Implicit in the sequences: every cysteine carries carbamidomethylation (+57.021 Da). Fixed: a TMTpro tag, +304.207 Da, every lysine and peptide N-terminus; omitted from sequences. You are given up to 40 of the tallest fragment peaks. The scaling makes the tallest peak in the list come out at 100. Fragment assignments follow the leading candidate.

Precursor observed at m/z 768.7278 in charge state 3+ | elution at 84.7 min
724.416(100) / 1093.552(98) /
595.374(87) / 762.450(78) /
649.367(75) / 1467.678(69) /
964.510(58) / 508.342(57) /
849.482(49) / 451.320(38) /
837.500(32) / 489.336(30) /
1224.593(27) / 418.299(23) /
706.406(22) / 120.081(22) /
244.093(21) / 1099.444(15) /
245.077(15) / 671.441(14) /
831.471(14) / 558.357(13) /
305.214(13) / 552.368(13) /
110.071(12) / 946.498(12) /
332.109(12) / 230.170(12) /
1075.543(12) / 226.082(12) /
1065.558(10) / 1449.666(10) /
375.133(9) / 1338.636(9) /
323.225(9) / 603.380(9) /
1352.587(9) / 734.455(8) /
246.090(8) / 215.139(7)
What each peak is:
451.320 → y1+ +K
508.342 → y2+ +G
595.374 → y3+ +S
724.416 → y4+ +E
837.500 → y5+ +I
418.299 → b1+ +L
489.336 → b2+ +A
649.367 → b3+ +C
762.450 → b4+ +L
849.482 → b5+ +S
964.510 → b6+ +D
1093.552 → b7+ +E
1224.593 → b8+ +M
1338.636 → b9+ +N
1467.678 → b10+ +E
706.406 → y4-H2O+
831.471 → b5-H2O+
946.498 → b6-H2O+
1075.543 → b7-H2O+
1449.666 → b10-H2O+
734.455 → a4+
1065.558 → a7+
226.082 → NE-H2O internal
244.093 → NE internal
245.077 → DE internal
246.090 → MN internal
332.109 → SDE internal
375.133 → EMN internal
305.214 → cleaved tag
Shortlist: {"LACLSDEMNEIESGK": "high"}
Modified residues: only the fixed ones; Explained intensity: 88%; Bond coverage: 14 of 14; Taxon: Rattus norvegicus; Neutral mass: 2303.162 Da; Order not shown by the fragments: none

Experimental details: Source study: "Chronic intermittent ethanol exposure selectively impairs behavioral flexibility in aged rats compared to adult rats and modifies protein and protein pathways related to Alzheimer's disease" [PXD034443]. Species: Rattus norvegicus. Recorded for this sample: material: hippocampus; time: young adult (8 weeks old at start); tmt mix: ethanol gavage and water gavage rats; fraction: 21. Proteins were subjected to digestion with trypsin. Mass spectrometer: Q Exactive HF.